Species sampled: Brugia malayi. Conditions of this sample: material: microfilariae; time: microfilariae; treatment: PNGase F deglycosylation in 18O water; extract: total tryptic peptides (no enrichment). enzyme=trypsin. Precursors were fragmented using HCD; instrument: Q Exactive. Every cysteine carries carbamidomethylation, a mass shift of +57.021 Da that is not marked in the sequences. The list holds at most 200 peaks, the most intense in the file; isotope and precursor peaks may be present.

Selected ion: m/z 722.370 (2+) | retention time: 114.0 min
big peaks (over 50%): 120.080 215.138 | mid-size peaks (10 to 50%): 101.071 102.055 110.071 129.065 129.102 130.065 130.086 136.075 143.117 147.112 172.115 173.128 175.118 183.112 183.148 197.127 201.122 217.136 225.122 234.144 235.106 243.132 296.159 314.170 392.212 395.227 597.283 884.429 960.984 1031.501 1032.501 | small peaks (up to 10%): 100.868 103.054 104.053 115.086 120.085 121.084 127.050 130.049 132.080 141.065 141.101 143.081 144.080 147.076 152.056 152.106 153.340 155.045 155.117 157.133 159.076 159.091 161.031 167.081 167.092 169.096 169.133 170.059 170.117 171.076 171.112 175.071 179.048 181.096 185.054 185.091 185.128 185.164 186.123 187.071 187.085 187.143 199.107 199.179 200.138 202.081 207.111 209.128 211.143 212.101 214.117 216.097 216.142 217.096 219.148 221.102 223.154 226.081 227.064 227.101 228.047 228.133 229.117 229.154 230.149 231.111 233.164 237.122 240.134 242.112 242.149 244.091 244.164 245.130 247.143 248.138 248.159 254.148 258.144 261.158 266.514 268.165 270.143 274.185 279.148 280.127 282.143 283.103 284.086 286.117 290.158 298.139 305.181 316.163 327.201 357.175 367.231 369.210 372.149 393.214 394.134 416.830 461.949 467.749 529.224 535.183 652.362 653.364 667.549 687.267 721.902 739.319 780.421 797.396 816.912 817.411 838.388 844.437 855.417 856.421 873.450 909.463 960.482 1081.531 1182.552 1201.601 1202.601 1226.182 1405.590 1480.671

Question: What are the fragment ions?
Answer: 102.055 [a1], 120.080 [imm F], 121.084 [imm F M+1], 129.102 [y1-H2O], 130.086 [y1-NH3], 147.112 [y1], 215.138 [a2], 216.142 [a2 M+1], 225.122 [b2-H2O], 230.149 [y2-H2O], 243.132 [b2], 248.159 [y2], 296.159 [b3-H2O], 314.170 [b3], 395.227 [y3], 597.283 [y5], 797.396 [y7], 884.429 [y8], 1031.501 [y9], 1032.501 [y9 M+1], 1201.601 [y11], 1202.601 [y11 M+1]

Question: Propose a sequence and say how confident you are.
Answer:
1. EIAVFSSLSDFTK - very strong, 99%

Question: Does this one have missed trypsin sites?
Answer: No.

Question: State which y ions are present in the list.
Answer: y1, y2, y3, y5, y7, y8, y9 and y11.

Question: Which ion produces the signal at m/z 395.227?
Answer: mz=395.227; ion=y3; description=the last 3 residues (FTK), charge 1+

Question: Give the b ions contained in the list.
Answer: b2 and b3.